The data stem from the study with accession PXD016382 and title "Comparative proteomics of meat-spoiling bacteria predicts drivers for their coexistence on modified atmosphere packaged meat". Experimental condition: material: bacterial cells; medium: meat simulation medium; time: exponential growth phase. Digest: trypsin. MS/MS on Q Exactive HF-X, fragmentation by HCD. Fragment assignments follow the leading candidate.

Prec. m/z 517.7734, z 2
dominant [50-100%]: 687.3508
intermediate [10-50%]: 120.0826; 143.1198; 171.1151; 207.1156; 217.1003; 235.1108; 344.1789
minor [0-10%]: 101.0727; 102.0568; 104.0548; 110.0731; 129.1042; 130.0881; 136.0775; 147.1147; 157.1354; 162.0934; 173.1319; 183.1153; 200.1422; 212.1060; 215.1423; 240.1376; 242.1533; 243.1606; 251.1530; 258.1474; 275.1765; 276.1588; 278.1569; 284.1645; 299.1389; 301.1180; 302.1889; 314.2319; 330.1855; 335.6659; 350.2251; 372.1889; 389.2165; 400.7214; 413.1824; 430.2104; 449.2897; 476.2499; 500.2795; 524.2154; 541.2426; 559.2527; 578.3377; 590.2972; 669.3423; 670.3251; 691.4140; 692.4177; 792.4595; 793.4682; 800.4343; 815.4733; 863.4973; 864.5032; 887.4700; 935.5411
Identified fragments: {"101.0727": "immonium Q", "120.0826": "immonium F", "129.1042": "y1-H2O", "130.0881": "y1-NH3", "147.1147": "y1", "207.1156": "a2", "212.1060": "PN internal", "217.1003": "b2-H2O", "235.1108": "b2", "258.1474": "y2-NH3", "275.1765": "y2", "299.1389": "PNS internal", "330.1855": "b3-H2O", "335.6659": "y6-NH3++", "344.1789": "y6++", "372.1889": "y3-NH3", "389.2165": "y3", "400.7214": "y7++", "413.1824": "PNSN internal", "476.2499": "y4", "541.2426": "PNSNQ internal", "590.2972": "y5", "669.3423": "y6-H2O", "670.3251": "y6-NH3", "687.3508": "y6", "800.4343": "y7", "887.4700": "y8"}
First choice: FSIPNSNQK, 0.99
Mods: none
Elemental formula: C45H71N13O15
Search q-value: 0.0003
Organism: Leuconostoc gelidum